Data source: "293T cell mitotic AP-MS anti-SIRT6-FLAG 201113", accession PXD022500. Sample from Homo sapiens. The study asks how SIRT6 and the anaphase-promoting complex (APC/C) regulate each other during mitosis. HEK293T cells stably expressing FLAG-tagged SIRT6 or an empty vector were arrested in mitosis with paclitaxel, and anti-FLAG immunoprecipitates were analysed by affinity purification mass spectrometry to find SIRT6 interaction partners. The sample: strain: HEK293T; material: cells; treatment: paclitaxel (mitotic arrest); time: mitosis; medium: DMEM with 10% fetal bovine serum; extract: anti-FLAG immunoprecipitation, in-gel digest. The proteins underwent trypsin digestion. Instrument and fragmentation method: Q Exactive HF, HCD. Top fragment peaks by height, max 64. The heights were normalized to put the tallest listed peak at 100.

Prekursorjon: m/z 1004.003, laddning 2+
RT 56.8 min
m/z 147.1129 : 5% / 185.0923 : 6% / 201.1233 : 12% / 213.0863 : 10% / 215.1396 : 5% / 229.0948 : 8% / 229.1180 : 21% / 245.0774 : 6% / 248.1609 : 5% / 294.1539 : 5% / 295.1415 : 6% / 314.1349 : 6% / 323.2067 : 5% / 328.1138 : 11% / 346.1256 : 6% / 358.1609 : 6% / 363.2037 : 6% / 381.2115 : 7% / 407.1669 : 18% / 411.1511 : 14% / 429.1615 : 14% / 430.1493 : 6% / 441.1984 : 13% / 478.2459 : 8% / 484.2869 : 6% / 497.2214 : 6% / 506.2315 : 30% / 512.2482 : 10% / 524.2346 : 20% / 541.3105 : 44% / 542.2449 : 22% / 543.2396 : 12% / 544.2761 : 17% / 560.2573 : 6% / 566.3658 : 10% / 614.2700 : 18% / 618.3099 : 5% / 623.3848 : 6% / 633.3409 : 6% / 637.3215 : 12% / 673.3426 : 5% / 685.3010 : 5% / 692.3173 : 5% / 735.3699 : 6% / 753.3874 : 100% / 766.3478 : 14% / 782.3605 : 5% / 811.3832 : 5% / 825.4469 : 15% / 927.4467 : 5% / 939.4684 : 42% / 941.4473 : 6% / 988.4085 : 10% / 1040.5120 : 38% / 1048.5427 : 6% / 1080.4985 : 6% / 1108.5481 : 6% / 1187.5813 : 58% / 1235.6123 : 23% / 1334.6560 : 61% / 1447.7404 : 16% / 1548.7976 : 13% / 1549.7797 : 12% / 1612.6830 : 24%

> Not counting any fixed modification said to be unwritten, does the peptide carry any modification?
The answer is no.

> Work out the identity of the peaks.
147.1129 [y1+], 185.0923 [PD-CO internal], 201.1233 [a2+], 213.0863 [PD internal], 215.1396 [TL internal], 229.1180 [b2+], 245.0774 [DE internal], 248.1609 [y2+], 294.1539 [GHV internal], 295.1415 [FF internal], 328.1138 [DET-H2O internal], 346.1256 [DET internal], 358.1609 [b3+], 407.1669 [PDGH internal], 441.1984 [b4-H2O+], 484.2869 [y4+], 512.2482 [y9-NH3++], 541.3105 [y5+], 542.2449 [b5-H2O+], 560.2573 [b5+], 673.3426 [b6+], 735.3699 [y7-H2O+], 753.3874 [y7+], 939.4684 [y8+], 1040.5120 [y9+], 1187.5813 [y10+], 1334.6560 [y11+], 1447.7404 [y12+], 1548.7976 [y13+]

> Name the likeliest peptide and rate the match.
LDETTLFFTWPDGHVTK, very strong

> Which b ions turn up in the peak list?
b2, b3, b5 and b6.

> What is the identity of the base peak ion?
m/z 753.3874 is due to y7+, that is, the last 7 residues (PDGHVTK), charge 1+.

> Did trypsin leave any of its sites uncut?
Missed cleavages: none.